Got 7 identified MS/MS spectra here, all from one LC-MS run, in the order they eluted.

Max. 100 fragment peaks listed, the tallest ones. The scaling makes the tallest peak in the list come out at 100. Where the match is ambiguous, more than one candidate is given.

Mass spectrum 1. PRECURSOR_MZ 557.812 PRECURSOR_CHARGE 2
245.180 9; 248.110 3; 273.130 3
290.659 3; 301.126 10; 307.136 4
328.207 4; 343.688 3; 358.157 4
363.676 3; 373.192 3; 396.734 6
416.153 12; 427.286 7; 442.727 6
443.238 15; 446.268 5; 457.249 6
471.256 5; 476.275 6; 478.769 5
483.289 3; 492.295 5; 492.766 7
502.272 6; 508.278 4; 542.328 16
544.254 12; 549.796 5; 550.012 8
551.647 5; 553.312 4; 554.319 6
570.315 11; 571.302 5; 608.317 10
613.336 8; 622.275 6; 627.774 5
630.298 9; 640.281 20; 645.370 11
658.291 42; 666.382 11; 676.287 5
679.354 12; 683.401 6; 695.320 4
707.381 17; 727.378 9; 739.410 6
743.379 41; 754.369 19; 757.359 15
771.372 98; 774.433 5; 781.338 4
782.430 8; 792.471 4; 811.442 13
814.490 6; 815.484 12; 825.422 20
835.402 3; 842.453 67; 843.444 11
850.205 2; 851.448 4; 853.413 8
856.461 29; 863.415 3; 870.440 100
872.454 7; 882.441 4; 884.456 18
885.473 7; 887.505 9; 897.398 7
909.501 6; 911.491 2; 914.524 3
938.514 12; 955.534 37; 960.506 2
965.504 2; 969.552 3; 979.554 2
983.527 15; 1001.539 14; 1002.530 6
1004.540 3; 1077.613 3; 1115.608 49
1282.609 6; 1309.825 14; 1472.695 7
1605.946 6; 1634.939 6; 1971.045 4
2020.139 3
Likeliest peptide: YHDKNIVLL (99%)
Calculated monoisotopic mass: 1113.6182 Da
Peak annotations: 245.18 -> y2 +LL, 814.49 -> y7, 476.28 -> y8^2 +H, 301.13 -> b2 +YH, 416.15 -> b3 +D, 544.25 -> b4 +K, 658.29 -> b5 +N, 771.37 -> b6 +I, 870.44 -> b7 +V, 983.53 -> b8 +L, 640.28 -> b5-H2O, 853.41 -> b7-NH3, 965.50 -> b8-H2O, 273.13 -> a2, 630.30 -> a5, 743.38 -> a6, 842.45 -> a7, 955.53 -> a8, 471.26 -> internal-DKNI, 843.44 -> a7 13C

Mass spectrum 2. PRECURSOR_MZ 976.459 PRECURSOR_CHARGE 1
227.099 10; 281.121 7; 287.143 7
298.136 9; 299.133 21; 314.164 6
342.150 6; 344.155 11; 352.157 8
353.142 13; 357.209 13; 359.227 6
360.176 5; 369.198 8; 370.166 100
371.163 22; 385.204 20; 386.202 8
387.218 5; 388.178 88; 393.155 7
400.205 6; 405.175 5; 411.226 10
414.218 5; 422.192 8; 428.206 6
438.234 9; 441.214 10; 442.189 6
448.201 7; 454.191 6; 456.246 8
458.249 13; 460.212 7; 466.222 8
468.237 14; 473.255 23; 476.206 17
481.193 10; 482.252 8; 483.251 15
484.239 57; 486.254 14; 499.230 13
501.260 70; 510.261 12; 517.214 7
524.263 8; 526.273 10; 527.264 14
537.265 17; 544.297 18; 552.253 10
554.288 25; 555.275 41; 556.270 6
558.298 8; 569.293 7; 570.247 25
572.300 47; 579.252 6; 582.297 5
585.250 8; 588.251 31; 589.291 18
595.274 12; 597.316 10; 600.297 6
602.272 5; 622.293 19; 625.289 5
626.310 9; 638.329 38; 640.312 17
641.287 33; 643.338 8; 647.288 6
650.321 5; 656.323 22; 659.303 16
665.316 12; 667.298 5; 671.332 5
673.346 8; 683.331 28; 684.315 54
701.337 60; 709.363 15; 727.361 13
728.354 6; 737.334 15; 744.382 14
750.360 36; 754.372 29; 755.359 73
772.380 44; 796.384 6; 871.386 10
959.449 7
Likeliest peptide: NTTAIAEAW (99%)
Calculated monoisotopic mass: 975.4662 Da
Peak annotations: 405.18 -> y3 +EAW, 476.21 -> y4 +A, 589.29 -> y5 +I, 388.18 -> b4, 501.26 -> b5 +I, 572.30 -> b6 +A, 701.34 -> b7 +E, 772.38 -> b8 +A, 370.17 -> b4-H2O, 483.25 -> b5-H2O, 484.24 -> b5-NH3, 554.29 -> b6-H2O, 555.28 -> b6-NH3, 683.33 -> b7-H2O, 684.32 -> b7-NH3, 754.37 -> b8-H2O, 755.36 -> b8-NH3, 544.30 -> a6, 673.35 -> a7, 744.38 -> a8, 959.45 -> prec-NH3, 314.16 -> internal-IAE, 357.21 -> internal-TAIA, 385.20 -> internal-AIAE, 387.22 -> internal-TTAI, 371.16 -> b4-H2O 13C, 386.20 -> internal-AIAE 13C, 556.27 -> b6-NH3 13C

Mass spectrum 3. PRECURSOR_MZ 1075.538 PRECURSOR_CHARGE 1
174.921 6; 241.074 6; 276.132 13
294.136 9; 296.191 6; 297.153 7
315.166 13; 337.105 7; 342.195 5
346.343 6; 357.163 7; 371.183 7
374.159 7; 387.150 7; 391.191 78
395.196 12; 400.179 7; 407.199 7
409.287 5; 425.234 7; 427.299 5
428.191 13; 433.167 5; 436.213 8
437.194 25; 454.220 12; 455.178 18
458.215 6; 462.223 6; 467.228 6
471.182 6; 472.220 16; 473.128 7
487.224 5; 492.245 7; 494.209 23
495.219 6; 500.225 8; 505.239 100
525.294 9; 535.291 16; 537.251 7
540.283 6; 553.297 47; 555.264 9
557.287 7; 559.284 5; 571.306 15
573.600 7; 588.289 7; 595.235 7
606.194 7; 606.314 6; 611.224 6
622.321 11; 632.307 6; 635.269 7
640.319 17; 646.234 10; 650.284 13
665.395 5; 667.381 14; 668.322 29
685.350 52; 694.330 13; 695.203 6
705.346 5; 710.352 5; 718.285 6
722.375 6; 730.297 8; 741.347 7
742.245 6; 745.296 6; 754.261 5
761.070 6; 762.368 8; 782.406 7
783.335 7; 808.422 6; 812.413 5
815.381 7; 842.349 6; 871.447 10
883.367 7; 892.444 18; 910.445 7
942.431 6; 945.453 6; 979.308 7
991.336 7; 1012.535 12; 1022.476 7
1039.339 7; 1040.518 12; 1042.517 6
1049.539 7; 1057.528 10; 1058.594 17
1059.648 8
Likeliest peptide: QEITVNPQF (99%)
Calculated monoisotopic mass: 1074.5346 Da
Peak annotations: 294.14 -> y2 +QF, 391.19 -> y3 +P, 505.24 -> y4 +N, 705.35 -> y6 +TV, 371.18 -> b3 +QEI, 472.22 -> b4 +T, 571.31 -> b5 +V, 685.35 -> b6 +N, 782.41 -> b7 +P, 910.45 -> b8 +Q, 276.13 -> y2-H2O, 487.22 -> y4-H2O, 454.22 -> b4-H2O, 553.30 -> b5-H2O, 668.32 -> b6-NH3, 892.44 -> b8-H2O, 1057.53 -> prec-H2O, 297.15 -> internal-TVN-H2O, 315.17 -> internal-TVN

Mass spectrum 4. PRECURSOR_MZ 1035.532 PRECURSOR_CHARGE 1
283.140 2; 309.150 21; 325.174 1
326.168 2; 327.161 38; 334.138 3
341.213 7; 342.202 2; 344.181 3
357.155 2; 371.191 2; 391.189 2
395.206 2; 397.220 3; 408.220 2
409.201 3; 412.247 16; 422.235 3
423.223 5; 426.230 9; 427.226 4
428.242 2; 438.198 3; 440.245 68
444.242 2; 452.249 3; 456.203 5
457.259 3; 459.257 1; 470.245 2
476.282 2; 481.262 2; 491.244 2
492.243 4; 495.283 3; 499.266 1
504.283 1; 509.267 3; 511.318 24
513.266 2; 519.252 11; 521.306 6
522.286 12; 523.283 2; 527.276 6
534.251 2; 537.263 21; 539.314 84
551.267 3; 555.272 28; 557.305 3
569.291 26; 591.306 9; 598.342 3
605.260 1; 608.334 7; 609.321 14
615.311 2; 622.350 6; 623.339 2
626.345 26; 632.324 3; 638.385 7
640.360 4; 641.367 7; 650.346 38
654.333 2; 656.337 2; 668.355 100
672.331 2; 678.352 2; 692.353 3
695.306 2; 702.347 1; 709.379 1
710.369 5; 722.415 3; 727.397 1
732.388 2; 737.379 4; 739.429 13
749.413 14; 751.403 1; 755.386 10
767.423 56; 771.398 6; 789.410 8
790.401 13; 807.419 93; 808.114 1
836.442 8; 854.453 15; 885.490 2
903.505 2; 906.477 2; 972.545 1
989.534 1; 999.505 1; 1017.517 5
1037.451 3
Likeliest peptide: EVPTQLVSY (99%)
Calculated monoisotopic mass: 1034.5284 Da
Peak annotations: 481.26 -> y4, 609.32 -> y5 +Q, 710.37 -> y6 +T, 807.42 -> y7 +P, 906.48 -> y8 +V, 326.17 -> b3 +EVP, 555.27 -> b5 +TQ, 668.36 -> b6 +L, 767.42 -> b7 +V, 854.45 -> b8 +S, 591.31 -> y5-H2O, 692.35 -> y6-H2O, 789.41 -> y7-H2O, 409.20 -> b4-H2O, 537.26 -> b5-H2O, 650.35 -> b6-H2O, 749.41 -> b7-H2O, 836.44 -> b8-H2O, 527.28 -> a5, 640.36 -> a6, 739.43 -> a7, 1017.52 -> prec-H2O, 309.15 -> internal-PTQ-H2O, 327.16 -> internal-PTQ, 341.21 -> internal-QLV, 426.23 -> internal-VPTQ, 428.24 -> internal-QLVS, 440.25 -> internal-PTQL, 539.31 -> internal-PTQLV, 626.35 -> internal-PTQLVS, 427.23 -> internal-VPTQ 13C

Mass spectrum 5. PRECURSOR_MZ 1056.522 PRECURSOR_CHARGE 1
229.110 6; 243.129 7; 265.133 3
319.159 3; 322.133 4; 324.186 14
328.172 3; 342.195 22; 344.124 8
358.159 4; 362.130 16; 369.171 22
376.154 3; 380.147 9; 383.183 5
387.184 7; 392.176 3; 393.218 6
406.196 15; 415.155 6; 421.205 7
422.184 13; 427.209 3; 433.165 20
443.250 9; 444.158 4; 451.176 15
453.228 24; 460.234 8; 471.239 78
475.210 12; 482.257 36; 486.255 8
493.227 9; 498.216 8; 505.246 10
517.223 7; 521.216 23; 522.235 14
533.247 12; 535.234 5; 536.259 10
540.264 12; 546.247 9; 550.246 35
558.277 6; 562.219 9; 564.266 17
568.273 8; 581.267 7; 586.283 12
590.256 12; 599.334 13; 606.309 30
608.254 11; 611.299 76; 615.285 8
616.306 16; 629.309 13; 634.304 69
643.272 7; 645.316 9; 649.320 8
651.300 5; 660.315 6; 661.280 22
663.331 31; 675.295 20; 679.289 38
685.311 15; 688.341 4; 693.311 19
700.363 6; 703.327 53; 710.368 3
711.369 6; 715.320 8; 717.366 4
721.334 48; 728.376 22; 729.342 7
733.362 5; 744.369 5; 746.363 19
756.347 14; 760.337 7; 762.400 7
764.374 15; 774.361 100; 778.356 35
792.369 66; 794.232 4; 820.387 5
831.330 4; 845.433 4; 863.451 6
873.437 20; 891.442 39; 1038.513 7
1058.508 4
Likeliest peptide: EVIEYSAVF (99%)
Calculated monoisotopic mass: 1055.5175 Da
Peak annotations: 586.28 -> y5, 715.32 -> y6 +E, 229.11 -> b2 +EV, 342.20 -> b3 +I, 471.24 -> b4 +E, 634.30 -> b5 +Y, 721.33 -> b6 +S, 792.37 -> b7 +A, 891.44 -> b8 +V, 568.27 -> y5-H2O, 453.23 -> b4-H2O, 703.33 -> b6-H2O, 774.36 -> b7-H2O, 873.44 -> b8-H2O, 443.25 -> a4, 606.31 -> a5, 764.37 -> a7, 863.45 -> a8, 1038.51 -> prec-H2O, 322.13 -> internal-YSA, 362.13 -> internal-EYS-H2O, 380.15 -> internal-EYS, 406.20 -> internal-IEY, 421.21 -> internal-YSAV, 451.18 -> internal-EYSA, 493.23 -> internal-IEYS

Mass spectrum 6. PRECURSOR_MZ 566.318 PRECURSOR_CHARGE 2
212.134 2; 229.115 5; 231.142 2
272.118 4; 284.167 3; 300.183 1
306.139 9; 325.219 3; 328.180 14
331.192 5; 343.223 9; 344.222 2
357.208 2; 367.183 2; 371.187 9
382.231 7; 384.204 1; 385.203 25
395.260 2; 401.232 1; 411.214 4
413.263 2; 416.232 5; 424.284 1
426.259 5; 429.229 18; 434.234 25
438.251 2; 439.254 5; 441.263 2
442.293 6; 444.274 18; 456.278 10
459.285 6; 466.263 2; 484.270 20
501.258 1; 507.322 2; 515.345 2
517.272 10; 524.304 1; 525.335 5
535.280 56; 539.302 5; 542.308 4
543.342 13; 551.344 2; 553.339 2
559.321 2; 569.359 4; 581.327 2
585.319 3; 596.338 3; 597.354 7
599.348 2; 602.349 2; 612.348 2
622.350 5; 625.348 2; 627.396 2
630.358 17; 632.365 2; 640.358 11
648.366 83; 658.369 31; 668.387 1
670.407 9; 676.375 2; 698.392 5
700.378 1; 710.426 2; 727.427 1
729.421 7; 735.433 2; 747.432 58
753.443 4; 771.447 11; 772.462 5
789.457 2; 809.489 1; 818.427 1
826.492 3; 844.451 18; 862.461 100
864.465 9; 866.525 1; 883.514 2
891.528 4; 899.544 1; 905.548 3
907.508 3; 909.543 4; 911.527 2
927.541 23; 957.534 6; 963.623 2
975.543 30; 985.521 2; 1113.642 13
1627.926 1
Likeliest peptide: GVIDVITKTW (99%)
Calculated monoisotopic mass: 1130.6336 Da
Peak annotations: 306.14 -> y2 +TW, 434.23 -> y3 +K, 535.28 -> y4 +T, 648.37 -> y5 +I, 747.43 -> y6 +V, 862.46 -> y7 +D, 975.54 -> y8 +I, 385.20 -> b4, 484.27 -> b5 +V, 597.35 -> b6 +I, 698.39 -> b7 +T, 826.49 -> b8 +K, 927.54 -> b9 +T, 517.27 -> y4-H2O, 630.36 -> y5-H2O, 729.42 -> y6-H2O, 844.45 -> y7-H2O, 957.53 -> y8-H2O, 466.26 -> b5-H2O, 909.54 -> b9-H2O, 357.21 -> a4, 456.28 -> a5, 569.36 -> a6, 670.41 -> a7, 899.54 -> a9, 229.12 -> internal-ID, 328.18 -> internal-VID, 331.19 -> internal-TKT, 429.23 -> internal-DVIT, 441.26 -> internal-IDVI, 442.29 -> internal-VITK, 444.27 -> internal-ITKT

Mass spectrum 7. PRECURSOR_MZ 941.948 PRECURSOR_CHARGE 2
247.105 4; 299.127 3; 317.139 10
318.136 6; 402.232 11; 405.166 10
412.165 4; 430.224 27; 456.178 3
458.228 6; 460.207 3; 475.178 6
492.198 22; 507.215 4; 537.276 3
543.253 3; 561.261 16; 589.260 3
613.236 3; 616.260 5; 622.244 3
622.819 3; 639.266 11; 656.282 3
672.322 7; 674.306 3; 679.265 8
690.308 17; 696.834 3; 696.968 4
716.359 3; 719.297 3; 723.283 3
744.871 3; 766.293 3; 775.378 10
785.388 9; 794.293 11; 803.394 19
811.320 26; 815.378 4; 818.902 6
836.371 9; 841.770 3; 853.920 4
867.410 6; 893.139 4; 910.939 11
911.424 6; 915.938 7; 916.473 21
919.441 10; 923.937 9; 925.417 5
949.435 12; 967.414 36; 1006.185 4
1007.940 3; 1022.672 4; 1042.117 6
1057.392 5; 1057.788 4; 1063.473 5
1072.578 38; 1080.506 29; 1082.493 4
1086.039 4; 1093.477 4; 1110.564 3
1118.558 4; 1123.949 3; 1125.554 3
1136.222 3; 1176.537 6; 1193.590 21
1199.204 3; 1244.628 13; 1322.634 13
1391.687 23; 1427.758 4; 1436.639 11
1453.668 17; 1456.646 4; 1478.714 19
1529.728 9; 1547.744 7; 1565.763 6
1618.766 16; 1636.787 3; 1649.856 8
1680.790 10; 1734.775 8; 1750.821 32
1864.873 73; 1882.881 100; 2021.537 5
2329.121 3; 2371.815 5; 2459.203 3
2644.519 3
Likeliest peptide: TTNIMEILRGDFSSANN (99%)
Calculated monoisotopic mass: 1881.8891 Da
Peak annotations: 247.11 -> y2 +NN, 318.14 -> y3 +A, 405.17 -> y4 +S, 492.20 -> y5 +S, 639.27 -> y6 +F, 811.32 -> y8 +GD, 967.41 -> y9 +R, 1080.51 -> y10 +L, 1193.59 -> y11 +I, 1322.63 -> y12 +E, 1453.67 -> y13 +M, 1680.79 -> y15 +NI, 317.14 -> b3 +TTN, 430.22 -> b4 +I, 561.26 -> b5 +M, 690.31 -> b6 +E, 803.39 -> b7 +I, 916.47 -> b8 +L, 1072.58 -> b9 +R, 1244.63 -> b11 +GD, 622.82 -> b11^2, 1391.69 -> b12 +F, 1478.71 -> b13 +S, 1565.76 -> b14 +S, 1636.79 -> b15 +A, 818.90 -> b15^2, 1750.82 -> b16 +N, 475.18 -> y5-NH3, 622.24 -> y6-NH3, 794.29 -> y8-NH3, 949.44 -> y9-H2O, 1063.47 -> y10-NH3, 1176.54 -> y11-NH3, 1436.64 -> y13-NH3, 775.38 -> y14-NH3^2, 299.13 -> b3-H2O, 543.25 -> b5-H2O, 785.39 -> b7-H2O, 1547.74 -> b14-H2O, 1618.77 -> b15-H2O, 867.41 -> b16-NH3^2, 402.23 -> a4, 1882.88 -> prec

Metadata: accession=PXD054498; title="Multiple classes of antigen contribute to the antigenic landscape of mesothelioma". Sample from Homo sapiens. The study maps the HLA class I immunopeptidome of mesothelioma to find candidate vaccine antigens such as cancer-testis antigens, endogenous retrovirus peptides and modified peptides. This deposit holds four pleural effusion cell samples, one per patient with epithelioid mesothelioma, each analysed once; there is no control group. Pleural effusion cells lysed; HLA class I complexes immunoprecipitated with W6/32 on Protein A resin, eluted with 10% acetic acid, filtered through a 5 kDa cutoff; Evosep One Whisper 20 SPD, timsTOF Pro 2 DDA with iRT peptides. Protease treatment was omitted before the peptides were measured. Data acquired on Bruker Daltonics timsTOF series.